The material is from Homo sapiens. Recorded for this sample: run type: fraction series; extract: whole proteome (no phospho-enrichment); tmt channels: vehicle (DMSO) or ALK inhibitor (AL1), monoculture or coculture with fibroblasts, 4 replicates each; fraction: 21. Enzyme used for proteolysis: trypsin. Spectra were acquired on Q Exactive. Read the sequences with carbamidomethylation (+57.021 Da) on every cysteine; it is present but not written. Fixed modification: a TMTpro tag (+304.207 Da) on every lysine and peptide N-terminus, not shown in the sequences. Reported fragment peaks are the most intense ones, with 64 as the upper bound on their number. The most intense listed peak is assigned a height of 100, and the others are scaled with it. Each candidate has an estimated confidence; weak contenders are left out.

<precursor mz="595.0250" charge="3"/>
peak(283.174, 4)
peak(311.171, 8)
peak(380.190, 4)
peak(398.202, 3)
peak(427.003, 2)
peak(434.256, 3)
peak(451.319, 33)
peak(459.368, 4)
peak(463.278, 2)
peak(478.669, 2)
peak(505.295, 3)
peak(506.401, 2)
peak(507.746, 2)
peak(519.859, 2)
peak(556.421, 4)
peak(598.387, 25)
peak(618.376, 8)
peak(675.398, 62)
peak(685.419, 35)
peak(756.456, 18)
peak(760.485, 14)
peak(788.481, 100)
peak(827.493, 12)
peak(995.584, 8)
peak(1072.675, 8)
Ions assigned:
451.32 → y1 +K
598.39 → y2 +F
685.42 → y3 +S
756.46 → y4 +A
827.49 → y5 +A
995.58 → y7 +PA
434.26 → b1 +E
505.30 → b2 +A
618.38 → b3 +L
675.40 → b4 +G
788.48 → b5 +I
760.49 → a5
311.17 → PAAA internal
398.20 → PAAAS internal
Leading candidate: EALGIPAAASFK (firm, 99%)
Mods: only the fixed ones; Theoretical neutral mass: 1782.0537 Da; Bonds covered: 10 of 11; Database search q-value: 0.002; Protein: Bifunctional purine biosynthesis protein ATIC (ATIC, P31939); Location: 255-266; Species: Homo sapiens; Order not shown by the fragments: P6-A7